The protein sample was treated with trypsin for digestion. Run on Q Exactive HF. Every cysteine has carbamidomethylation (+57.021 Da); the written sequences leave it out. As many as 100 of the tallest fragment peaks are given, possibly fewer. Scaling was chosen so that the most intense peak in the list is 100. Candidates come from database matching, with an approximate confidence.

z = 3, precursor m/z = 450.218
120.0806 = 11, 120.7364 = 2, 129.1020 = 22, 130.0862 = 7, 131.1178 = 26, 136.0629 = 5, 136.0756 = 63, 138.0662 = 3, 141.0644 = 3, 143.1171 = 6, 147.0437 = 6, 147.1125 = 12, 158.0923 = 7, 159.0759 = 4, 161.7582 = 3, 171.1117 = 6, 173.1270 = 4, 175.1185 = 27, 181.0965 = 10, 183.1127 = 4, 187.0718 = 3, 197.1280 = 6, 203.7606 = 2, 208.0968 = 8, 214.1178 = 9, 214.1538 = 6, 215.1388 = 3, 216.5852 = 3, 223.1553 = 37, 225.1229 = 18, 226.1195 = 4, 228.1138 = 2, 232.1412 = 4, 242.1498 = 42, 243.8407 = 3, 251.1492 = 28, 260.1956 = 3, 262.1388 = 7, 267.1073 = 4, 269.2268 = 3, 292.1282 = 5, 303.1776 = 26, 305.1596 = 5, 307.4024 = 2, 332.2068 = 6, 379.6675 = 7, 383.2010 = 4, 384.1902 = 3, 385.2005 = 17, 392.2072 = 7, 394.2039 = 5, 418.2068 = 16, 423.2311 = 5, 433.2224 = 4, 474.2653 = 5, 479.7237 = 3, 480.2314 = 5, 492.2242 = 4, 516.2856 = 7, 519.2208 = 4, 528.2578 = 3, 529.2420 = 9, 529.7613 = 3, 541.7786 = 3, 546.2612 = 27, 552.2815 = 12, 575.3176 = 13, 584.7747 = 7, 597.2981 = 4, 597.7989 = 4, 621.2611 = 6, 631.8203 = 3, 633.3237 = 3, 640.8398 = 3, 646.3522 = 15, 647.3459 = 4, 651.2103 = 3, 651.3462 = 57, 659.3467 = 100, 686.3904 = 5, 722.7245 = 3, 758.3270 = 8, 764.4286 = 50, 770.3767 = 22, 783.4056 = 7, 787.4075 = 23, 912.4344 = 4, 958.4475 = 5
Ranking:
- YQVSIHETEDK (0.90)
Mods: none | Backbone bonds with an ion: 8 of 10 | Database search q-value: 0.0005 | Order not fixed by the main ion series: Y1-Q2, S4-I5
Labelled peaks: 129.1020 = y1-H2O | 130.0862 = y1-NH3 | 136.0756 = immonium Y | 147.1125 = y1 | 262.1388 = y2 | 292.1282 = b2 | 379.6675 = y6²⁺ | 479.7237 = y8²⁺ | 492.2242 = y4 | 584.7747 = y10-NH3²⁺ | 621.2611 = y5 | 758.3270 = y6 | 958.4475 = b8